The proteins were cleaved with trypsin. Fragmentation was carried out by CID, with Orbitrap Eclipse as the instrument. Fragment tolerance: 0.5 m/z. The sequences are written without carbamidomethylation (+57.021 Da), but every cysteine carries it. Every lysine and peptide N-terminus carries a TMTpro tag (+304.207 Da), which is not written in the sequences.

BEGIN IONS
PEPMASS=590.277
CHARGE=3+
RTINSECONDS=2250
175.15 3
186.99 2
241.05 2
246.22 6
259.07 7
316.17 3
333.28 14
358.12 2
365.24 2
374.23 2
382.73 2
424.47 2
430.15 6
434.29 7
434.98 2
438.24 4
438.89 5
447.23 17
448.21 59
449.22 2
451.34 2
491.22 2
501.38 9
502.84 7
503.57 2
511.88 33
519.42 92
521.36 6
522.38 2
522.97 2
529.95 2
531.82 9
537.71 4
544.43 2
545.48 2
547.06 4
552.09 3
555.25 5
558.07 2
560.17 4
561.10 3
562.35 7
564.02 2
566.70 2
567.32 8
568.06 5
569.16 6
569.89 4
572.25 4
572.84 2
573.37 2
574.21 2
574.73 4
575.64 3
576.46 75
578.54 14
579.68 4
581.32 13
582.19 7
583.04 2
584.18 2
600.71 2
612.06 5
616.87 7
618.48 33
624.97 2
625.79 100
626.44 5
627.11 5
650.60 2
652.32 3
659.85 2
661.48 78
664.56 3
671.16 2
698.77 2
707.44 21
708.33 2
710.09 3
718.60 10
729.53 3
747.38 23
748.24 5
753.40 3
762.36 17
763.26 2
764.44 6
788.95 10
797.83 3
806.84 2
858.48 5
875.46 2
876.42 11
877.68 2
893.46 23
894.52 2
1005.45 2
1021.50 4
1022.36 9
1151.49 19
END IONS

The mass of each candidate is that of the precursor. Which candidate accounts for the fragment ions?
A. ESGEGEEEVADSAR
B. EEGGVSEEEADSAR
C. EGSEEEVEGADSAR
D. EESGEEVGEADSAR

A
Matched b and y ions: 22 for A, 8 for B, 11 for C and 10 for D.

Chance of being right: 99%
Explained peaks:
175.15 y1
246.22 y2
316.17 y3-NH3
333.28 y3
434.29 b1
438.89 y8++
447.23 b6++
448.21 y4
449.22 y4 isotope
501.38 y5-H2O
511.88 b7++
519.42 y5
521.36 b2
522.38 b2 isotope
531.82 y10++
567.32 b8-H2O++
576.46 b8++
578.54 b3
579.68 b3 isotope
618.48 y6
625.79 b9++
661.48 b10++
707.44 b4
708.33 b4 isotope
747.38 y7
748.24 y7 isotope
762.36 b12++
764.44 b5
788.95 b13-H2O++
858.48 y8-H2O
876.42 y8
893.46 b6
894.52 b6 isotope
1005.45 y9
1022.36 b7
1151.49 b8